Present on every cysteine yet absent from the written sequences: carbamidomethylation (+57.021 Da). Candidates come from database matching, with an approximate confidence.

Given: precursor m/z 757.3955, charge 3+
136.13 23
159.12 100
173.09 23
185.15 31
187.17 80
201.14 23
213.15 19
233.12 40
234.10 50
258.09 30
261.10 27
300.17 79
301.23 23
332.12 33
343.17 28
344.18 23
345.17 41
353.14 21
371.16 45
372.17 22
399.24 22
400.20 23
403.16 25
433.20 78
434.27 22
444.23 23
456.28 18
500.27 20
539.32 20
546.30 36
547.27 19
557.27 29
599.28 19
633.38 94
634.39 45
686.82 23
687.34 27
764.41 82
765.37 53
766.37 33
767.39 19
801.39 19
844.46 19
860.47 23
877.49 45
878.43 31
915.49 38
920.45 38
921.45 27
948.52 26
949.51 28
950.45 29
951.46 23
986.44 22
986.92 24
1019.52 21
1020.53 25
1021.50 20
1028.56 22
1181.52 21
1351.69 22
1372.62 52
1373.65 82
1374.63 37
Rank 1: SVIAGEIVEPYAAALMSLAQSK, carrying a sodium ion in place of a proton (+21.982 Da) at an undetermined site (90%)
Protein match: ATP synthase subunit delta (atpH, Q112Z5)
Protein positions: 2-23
Precursor neutral mass: 2269.165 Da
Interpreted peaks: 136.13 [immonium Y], 159.12 [a2], 187.17 [b2], 234.10 [y2], 300.17 [b3], 343.17 [a4], 345.17 [y3-NH3], 353.14 [b4-H2O], 371.16 [b4], 400.20 [a5], 433.20 [y4], 434.27 [y4+i], 539.32 [b6-H2O], 546.30 [y5], 557.27 [b6], 633.38 [y6], 634.39 [y6+i], 764.41 [y7], 801.39 [y15^2], 860.47 [y8-NH3], 877.49 [y8], 878.43 [y8+i], 920.45 [b9], 921.45 [b9+i], 948.52 [y9], 950.45 [y18^2], 986.44 [y19^2], 1019.52 [y10]

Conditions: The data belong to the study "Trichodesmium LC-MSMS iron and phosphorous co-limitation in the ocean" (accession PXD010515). Sample species: Trichodesmium erythraeum IMS101. Cleaved with trypsin. The instrument was Orbitrap Fusion. Fragment m/z values are accurate only to about 0.5.